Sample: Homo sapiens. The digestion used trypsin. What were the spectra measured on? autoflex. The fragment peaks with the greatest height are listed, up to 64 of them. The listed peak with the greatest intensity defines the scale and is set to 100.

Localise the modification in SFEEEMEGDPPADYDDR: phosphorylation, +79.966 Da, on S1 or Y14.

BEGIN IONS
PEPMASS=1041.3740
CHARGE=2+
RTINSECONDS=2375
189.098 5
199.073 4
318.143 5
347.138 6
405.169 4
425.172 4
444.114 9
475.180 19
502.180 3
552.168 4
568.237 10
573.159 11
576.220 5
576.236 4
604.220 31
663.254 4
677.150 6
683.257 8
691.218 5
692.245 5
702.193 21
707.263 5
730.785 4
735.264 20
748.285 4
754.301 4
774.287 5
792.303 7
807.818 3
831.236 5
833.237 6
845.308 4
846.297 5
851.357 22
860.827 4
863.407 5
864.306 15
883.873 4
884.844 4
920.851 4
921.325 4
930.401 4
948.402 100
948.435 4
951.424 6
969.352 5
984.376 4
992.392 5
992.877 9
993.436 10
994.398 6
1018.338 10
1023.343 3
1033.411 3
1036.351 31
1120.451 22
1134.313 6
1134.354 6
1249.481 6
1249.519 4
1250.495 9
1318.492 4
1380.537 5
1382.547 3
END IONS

Site assignment: S1 (S[Phospho]FEEEMEGDPPADYDDR). Ion(s) y7 at 851.357, y8 at 948.402 and y10 at 1120.451: match for S1, no match for Y14.

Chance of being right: 0.99
Annotation: 948.402: y8 | 1036.351: b9-H3PO4 | 604.220: b5-H3PO4 | 851.357: y7 | 1120.451: y10 | 702.193: b5 | 735.264: b6-H3PO4 | 475.180: b4-H3PO4 | 864.306: b7-H3PO4 | 573.159: b4 | 568.237: y4 | 444.114: b3 | 683.257: y5 | 833.237: b6 | 1134.313: b9 | 1249.481: y11 | 1380.537: y12 | 992.392: p-H3PO4^2+ | 930.401: y8-H2O | 405.169: y3 | 921.325: b8-H3PO4 | 754.301: y6